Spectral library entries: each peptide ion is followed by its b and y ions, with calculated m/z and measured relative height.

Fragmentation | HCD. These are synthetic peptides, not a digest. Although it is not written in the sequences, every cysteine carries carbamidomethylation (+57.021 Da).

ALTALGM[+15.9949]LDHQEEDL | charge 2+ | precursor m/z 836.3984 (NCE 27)
(132.102) 120 "y1"
(185.128) 450 "b2"
(247.129) 250 "y2"
(286.176) 500 "b3"
(357.213) 609 "b4"
(376.171) 70 "y3"
(470.297) 210 "b5"
(505.214) 20 "y4"
(527.319) 50 "b6"
(601.753) 10 "y10^2+"
(633.273) 40 "y5"
(648.816) 70 "b12^2+"
(658.295) 60 "y11^2+"
(674.354) 50 "b7"
(693.814) 20 "y12^2+"
(713.338) 50 "b13^2+"
(744.338) 70 "y13^2+"
(770.332) 170 "y6"
(770.851) 140 "b14^2+"
(787.438) 30 "b8"
(885.358) 140 "y7"
(902.465) 20 "b9"
(998.443) 140 "y8"
(1039.524) 50 "b10"
(1145.478) 120 "y9"
(1167.583) 60 "b11"
(1202.499) 999 "y10"
(1296.625) 190 "b12"
(1315.583) 360 "y11"
(1386.621) 220 "y12"
(1425.668) 130 "b13"
(1487.668) 160 "y13"
(1540.695) 50 "b14"

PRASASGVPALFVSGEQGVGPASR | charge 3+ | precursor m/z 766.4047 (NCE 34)
(175.119) 150 "y1"
(215.624) 10 "y4^2+"
(244.135) 20 "y5^2+"
(254.161) 20 "b2"
(262.151) 100 "y2"
(314.164) 20 "b7^2+"
(325.198) 10 "b3"
(333.188) 20 "y3"
(363.698) 110 "b8^2+"
(386.209) 10 "y8^2+"
(412.230) 280 "b4"
(430.241) 280 "y4"
(447.743) 370 "b10^2+"
(483.267) 20 "b5"
(487.262) 899 "y5"
(504.285) 250 "b11^2+"
(570.299) 30 "b6"
(577.819) 120 "b12^2+"
(586.331) 170 "y6"
(627.321) 300 "b7"
(643.352) 609 "y7"
(670.870) 10 "b14^2+"
(726.389) 999 "b8"
(771.411) 320 "y8"
(856.442) 20 "b18^2+"
(894.479) 509 "b10"
(900.453) 140 "y9"
(957.475) 549 "y10"
(1007.563) 500 "b11"
(1044.507) 989 "y11"
(1143.575) 320 "y12"
(1154.632) 230 "b12"
(1253.700) 70 "b13"
(1290.644) 190 "y13"
(1340.732) 20 "b14"
(1397.754) 10 "b15"
(1403.728) 30 "y14"
(1474.765) 10 "y15"
(1526.796) 20 "b16"
(1571.818) 10 "y16"

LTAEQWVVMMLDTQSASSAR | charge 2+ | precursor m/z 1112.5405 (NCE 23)
(175.119) 111 "y1"
(333.188) 222 "y3"
(420.220) 333 "y4"
(491.257) 222 "y5"
(543.277) 222 "b5"
(578.289) 444 "y6"
(706.348) 222 "y7"
(729.357) 333 "b6"
(807.396) 333 "y8"
(828.425) 666 "b7"
(922.422) 999 "y9"
(927.493) 666 "b8"
(1035.506) 777 "y10"
(1058.534) 444 "b9"
(1166.547) 777 "y11"
(1189.574) 444 "b10"
(1297.588) 888 "y12"
(1302.658) 333 "b11"
(1396.656) 777 "y13"
(1495.724) 333 "y14"

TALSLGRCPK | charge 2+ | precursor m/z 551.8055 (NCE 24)
(147.113) 40 "y1"
(173.092) 410 "b2"
(244.166) 250 "y2"
(286.176) 170 "b3"
(373.208) 180 "b4"
(404.196) 50 "y3"
(409.221) 240 "y7^2+"
(465.763) 999 "y8^2+"
(501.282) 160 "y9^2+"
(543.314) 320 "b6"
(617.319) 559 "y5"
(730.403) 270 "y6"
(817.435) 809 "y7"
(859.445) 280 "b8"
(930.519) 310 "y8"

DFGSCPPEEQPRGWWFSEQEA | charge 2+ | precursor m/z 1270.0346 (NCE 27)
(263.103) 50 "b2"
(320.124) 40 "b3"
(347.156) 70 "y3"
(407.156) 40 "b4"
(563.231) 40 "y5"
(567.187) 60 "b5"
(710.299) 40 "y6"
(896.378) 30 "y7"
(938.418) 20 "y15^2+"
(986.945) 999 "y16^2+"
(1019.378) 30 "b9"
(1066.960) 90 "y17^2+"
(1147.436) 20 "b10"
(1160.990) 20 "b19^2+"
(1225.511) 20 "b20^2+"
(1392.633) 60 "y11"

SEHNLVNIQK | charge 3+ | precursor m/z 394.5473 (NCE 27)
(147.113) 120 "y1"
(194.631) 10 "y3^2+"
(217.082) 10 "b2"
(234.596) 20 "b4^2+"
(251.653) 10 "y4^2+"
(275.171) 280 "y2"
(291.138) 90 "b5^2+"
(340.672) 10 "b6^2+"
(354.141) 110 "b3"
(388.255) 160 "y3"
(468.184) 559 "b4"
(483.280) 20 "y8^2+"
(502.298) 999 "y4"
(581.268) 899 "b5"
(601.367) 90 "y5"
(680.336) 70 "b6"
(794.379) 30 "b7"

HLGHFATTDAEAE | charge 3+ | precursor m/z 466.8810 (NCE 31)
(148.060) 509 "y1"
(219.098) 240 "y2"
(251.150) 70 "b2"
(296.653) 60 "b5^2+"
(308.172) 30 "b3"
(332.172) 90 "b6^2+"
(382.696) 90 "b7^2+"
(433.219) 50 "b8^2+"
(445.231) 100 "b4"
(490.733) 999 "b9^2+"
(526.251) 310 "b10^2+"
(590.773) 90 "b11^2+"
(592.299) 60 "b5"
(663.336) 90 "b6"
(764.384) 30 "b7"
(980.458) 60 "b9"
(1051.496) 70 "b10"